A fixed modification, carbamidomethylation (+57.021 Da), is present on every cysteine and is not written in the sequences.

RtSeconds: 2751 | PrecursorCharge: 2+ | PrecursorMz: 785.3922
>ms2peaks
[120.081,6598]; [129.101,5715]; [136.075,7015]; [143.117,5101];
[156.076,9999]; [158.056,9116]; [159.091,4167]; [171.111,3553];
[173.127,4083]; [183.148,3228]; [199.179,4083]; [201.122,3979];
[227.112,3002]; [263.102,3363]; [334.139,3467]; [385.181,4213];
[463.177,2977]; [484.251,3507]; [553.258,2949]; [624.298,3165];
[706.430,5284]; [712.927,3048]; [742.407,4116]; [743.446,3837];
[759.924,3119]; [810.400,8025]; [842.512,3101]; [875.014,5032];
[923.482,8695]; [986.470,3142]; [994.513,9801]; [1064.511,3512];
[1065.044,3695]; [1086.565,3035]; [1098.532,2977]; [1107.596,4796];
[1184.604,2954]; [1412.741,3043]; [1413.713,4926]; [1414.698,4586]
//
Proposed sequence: FDAELALSVAQYDK
Confidence in the match: 99%
Runners-up: none close
Chemical formula: C71H108N16O24; Theoretical neutral mass: 1568.7722 Da; Bond coverage: 8 of 13; Precursor neutral mass: 1568.770 Da; Residues the ladder does not order: F1-D2, S8-V9, Q11-K14
Labelled peaks:
immonium F	120.081
y1-H2O	129.101
immonium Y	136.075
b2	263.102
b3	334.139
b4	463.177
y4	553.258
y5	624.298
y7	810.400
y8	923.482
y9	994.513
y10	1107.596

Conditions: The sample was digested using trypsin. Acquisition details: instrument LTQ Orbitrap Elite, fragmentation HCD.